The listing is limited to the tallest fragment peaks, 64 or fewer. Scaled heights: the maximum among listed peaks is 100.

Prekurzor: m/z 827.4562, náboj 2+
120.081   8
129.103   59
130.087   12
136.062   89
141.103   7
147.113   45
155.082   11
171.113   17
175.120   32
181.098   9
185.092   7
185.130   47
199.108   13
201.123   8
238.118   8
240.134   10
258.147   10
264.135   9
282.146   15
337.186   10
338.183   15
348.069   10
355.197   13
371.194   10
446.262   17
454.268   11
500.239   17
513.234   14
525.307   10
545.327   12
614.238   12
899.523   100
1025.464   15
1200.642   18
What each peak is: 129.103 [y1-H2O], 130.087 [y1-NH3], 147.113 [y1], 185.130 [b2], 240.134 [internal AAP], 258.147 [y2-H2O], 355.197 [internal PGTV], 371.194 [internal APTT], 446.262 [y4], 454.268 [b5], 500.239 [internal PTTAE], 525.307 [internal PGTVVA], 545.327 [y5], 899.523 [y9], 1200.642 [y12]
Top candidate: IAAPTTAEPGTVVAVEK
ID confidence: probable
Runners-up: none
Modifications: none
Molecular formula: C73H124N18O25
Monoisotopic mass: 1652.8985 Da
Mass error: -0.4 ppm
Explained intensity: 56%
Bond coverage: 6 of 16
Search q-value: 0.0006
Species: Bacillus subtilis
Neutral mass: 1652.898 Da
Order not fixed by the main ion series: I1-A2, A3-T5, T6-E8, P9-V12, A14-E16

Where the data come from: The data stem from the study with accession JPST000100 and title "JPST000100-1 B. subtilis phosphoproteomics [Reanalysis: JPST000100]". organism=Bacillus subtilis. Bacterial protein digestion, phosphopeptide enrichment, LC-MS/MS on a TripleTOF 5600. Experimental condition: extract: phosphopeptide enrichment. Proteolysis: trypsin. Spectrometer: TripleTOF 5600.